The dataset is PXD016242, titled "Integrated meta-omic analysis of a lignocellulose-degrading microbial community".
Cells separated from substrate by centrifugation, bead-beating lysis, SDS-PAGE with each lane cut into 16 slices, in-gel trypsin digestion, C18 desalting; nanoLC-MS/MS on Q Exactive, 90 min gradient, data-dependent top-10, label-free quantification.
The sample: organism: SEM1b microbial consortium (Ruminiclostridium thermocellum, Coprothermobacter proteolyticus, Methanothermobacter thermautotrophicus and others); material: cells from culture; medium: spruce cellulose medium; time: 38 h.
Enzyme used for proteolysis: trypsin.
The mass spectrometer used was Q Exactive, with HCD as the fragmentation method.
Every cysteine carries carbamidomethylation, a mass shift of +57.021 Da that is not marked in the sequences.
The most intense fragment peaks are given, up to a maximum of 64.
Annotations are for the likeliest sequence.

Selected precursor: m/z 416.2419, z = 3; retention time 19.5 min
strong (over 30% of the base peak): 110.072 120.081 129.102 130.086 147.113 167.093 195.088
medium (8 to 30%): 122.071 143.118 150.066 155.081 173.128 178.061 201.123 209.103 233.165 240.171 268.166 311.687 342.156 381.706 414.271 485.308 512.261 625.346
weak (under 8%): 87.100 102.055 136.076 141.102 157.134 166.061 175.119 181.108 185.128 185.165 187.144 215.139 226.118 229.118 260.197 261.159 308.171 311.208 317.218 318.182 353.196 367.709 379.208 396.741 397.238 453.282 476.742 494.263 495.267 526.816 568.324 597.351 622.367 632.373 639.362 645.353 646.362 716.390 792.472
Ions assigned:
* 110.072 = Imm-H
* 195.088 = b2
* 130.086 = y1-NH3
* 129.102 = y1-H2O
* 147.113 = y1
* 167.093 = a2
* 120.081 = Imm-F
* 414.271 = y4
* 155.081 = internal PG
* 625.346 = b6
* 311.687 = y6++
* 485.308 = y5
* 381.706 = b7++
* 512.261 = b5
* 233.165 = internal FL-CO
* 342.156 = b3
* 209.103 = internal HA
* 268.166 = internal PGI
* 622.367 = y6
* 396.741 = y8++
* 226.118 = internal APG
* 792.472 = y8
* 597.351 = a6
* 318.182 = internal FLG
* 260.197 = y2
* 494.263 = b10++
* 317.218 = y3
* 308.171 = internal GIH
* 453.282 = y9++
* 261.159 = internal FL
* 379.208 = internal GIHA
* 526.816 = y10++
* 181.108 = internal HA-CO
Putative IDs: {"GHFLGIHAPGIK": 0.99}
Modifications: none; Elemental formula: C59H91N17O13; Calculated mass: 1245.6982 Da; Error: +4.5 ppm; From protein: Beta-glucosidase A (bglA, P26208); Location: 174-185; Order taken from the database: G1-H2